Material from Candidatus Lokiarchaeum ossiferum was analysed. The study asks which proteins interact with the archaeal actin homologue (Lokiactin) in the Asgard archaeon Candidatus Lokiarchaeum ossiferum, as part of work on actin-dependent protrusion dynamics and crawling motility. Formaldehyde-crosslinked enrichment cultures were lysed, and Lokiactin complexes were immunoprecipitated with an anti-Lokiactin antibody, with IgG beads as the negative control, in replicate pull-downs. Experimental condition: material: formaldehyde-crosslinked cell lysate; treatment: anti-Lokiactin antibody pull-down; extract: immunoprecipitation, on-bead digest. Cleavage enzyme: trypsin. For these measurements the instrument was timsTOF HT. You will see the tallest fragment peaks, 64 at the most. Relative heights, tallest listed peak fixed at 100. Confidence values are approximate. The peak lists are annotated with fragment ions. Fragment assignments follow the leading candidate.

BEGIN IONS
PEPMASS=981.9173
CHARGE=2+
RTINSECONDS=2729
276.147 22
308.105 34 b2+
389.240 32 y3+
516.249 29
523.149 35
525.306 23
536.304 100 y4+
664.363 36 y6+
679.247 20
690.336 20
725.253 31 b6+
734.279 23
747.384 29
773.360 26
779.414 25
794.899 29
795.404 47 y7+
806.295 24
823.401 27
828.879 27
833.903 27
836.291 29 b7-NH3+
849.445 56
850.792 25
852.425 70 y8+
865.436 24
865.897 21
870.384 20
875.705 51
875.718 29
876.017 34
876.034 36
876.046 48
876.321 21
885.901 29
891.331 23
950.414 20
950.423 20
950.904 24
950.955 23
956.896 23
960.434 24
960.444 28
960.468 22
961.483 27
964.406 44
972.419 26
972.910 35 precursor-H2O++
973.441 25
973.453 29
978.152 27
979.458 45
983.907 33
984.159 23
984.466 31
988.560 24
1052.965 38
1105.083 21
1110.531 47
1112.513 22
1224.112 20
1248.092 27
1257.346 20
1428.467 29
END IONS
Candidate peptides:
- C[Carbamidomethyl]FSTNDQEEGMGAFLEK, 0.99
Modified residues: carbamidomethylation on C1; Elemental formula: C82H123N21O31S2; Precursor error: +3.3 ppm; Cleavages seen: 7 of 16; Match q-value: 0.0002; Measured neutral mass: 1961.820 Da